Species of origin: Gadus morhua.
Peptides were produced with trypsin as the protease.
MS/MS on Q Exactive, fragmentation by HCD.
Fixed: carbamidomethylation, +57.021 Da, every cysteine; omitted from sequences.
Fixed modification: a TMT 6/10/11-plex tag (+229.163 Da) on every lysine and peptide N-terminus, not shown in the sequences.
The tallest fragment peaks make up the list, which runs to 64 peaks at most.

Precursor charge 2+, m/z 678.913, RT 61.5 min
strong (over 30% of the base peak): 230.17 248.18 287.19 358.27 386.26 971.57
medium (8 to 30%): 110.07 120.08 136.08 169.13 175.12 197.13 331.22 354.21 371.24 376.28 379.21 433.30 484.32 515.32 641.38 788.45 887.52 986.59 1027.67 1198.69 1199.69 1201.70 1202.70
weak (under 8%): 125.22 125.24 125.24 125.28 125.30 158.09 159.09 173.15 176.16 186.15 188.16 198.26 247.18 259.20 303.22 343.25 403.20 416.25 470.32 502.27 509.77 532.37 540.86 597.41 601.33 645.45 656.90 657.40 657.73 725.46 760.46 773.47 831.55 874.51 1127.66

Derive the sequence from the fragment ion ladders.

The precursor's neutral mass is 1355.811 Da, given m/z 678.913 and charge 2+.

y series read C-terminus first; origin at water plus a proton (19.018):
y1 175.12: +156.10 = R
y3 371.24: +196.12 = a gap, perhaps P + V
y ion 773.47: +402.23 = an unresolved gap
y ion 874.51: +101.04 = T
y ion 971.57: +97.06 = P
What is left from the last y ion to MH+: 385.25 = a gap, perhaps R, or G + V, after taking off the terminal +229.16

Reading from the N-terminal end, the b series starts at a proton (1.007):
b1 287.19: +286.18 = G with the terminal +229.16
b2 386.26: +99.07 = V
b ion 641.38: +255.12 = an unresolved gap
b ion 788.45: +147.07 = F
b ion 887.52: +99.07 = V
b ion 986.59: +99.07 = V
Step from the final b ion to the whole peptide (MH+ - H2O): 352.22 = an unresolved gap

b 641.38 plus y 773.47 differs from the neutral mass plus two protons by 57.02 = G

Sequence with mass gaps: GVPTGFVV<gap 196.12>R.

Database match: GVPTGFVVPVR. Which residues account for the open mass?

PV accounts for the 196.12 gap (calc. 196.121).
Calculated mass 1355.813 Da; observed 1355.811 Da.

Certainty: 0.99
Ions assigned:
230.17  whole tag
971.57  y(9)
358.27  a(2)
386.26  b(2)
287.19  b(1)
175.12  y(1)
120.08  immonium F
788.45  b(6)
887.52  b(7)
354.21  y(3)-NH3
371.24  y(3)
986.59  b(8)
641.38  b(5)
502.27  internal PTGFV
259.20  a(1)
760.46  a(6)
601.33  internal PTGFVV
403.20  internal PTGF
773.47  y(7)
874.51  y(8)
158.09  y(1)-NH3